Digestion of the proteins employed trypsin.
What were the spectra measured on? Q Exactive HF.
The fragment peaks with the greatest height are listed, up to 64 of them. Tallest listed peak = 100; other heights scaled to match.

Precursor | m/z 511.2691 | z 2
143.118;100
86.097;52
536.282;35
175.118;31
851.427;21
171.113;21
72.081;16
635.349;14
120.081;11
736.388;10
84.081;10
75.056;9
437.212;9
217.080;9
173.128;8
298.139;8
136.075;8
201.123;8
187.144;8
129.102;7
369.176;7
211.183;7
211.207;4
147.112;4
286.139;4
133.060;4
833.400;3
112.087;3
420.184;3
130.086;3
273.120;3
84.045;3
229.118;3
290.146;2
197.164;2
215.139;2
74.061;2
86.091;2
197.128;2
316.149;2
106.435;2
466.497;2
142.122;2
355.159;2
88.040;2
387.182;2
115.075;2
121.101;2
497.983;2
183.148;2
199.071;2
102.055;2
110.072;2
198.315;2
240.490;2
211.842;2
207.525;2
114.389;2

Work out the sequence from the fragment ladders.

The precursor m/z of 511.2691 at charge 2+ translates to a neutral mass of 1020.524 Da.

y ions, from the C-terminus, starting at water plus a proton (19.018):
y1 175.118: +156.100 = R
y2 290.146: +115.028 = D
y3 437.212: +147.066 = F
y4 536.282: +99.070 = V
y5 635.349: +99.067 = V
y6 736.388: +101.039 = T
y7 851.427: +115.039 = a mass that would fit D
Taking the last y ion from MH+ leaves 170.10 = a gap that fits A + V, or G + L/I (order open)

For the b series, read from the N-terminus and start from a proton (1.007):
b2 171.113: +170.106 = a gap that fits A + V, or G + L/I (order open)
b3 286.139: +115.026 = a mass that would fit D
b4 387.182: +101.043 = T

These singly charged ions give only part of the sequence: [170.106][115.026]TVVFDR.

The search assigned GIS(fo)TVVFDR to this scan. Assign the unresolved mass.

- GI: calculated 170.106, observed 170.106
- S(fo): calculated 115.027, observed 115.026
The peptide's calculated mass is 1020.524 Da.

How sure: very likely
Annotated peaks: 175.118 -> y1; 290.146 -> y2; 437.212 -> y3; 536.282 -> y4; 635.349 -> y5; 736.388 -> y6; 851.427 -> y7; 171.113 -> b2; 286.139 -> b3; 387.182 -> b4; 273.120 -> y2-NH3; 420.184 -> y3-NH3; 833.400 -> y7-H2O; 369.176 -> b4-H2O; 143.118 -> a2; 173.128 -> internal TV-CO; 199.071 -> internal S(fo)T-H2O; 201.123 -> internal TV; 217.080 -> internal S(fo)T; 229.118 -> internal IS(fo); 298.139 -> internal S(fo)TV-H2O; 316.149 -> internal S(fo)TV; 72.081 -> Imm-V; 74.061 -> Imm-T; 86.097 -> Imm-L/I; 88.040 -> Imm-D; 112.087 -> Imm-R-NH3; 120.081 -> Imm-F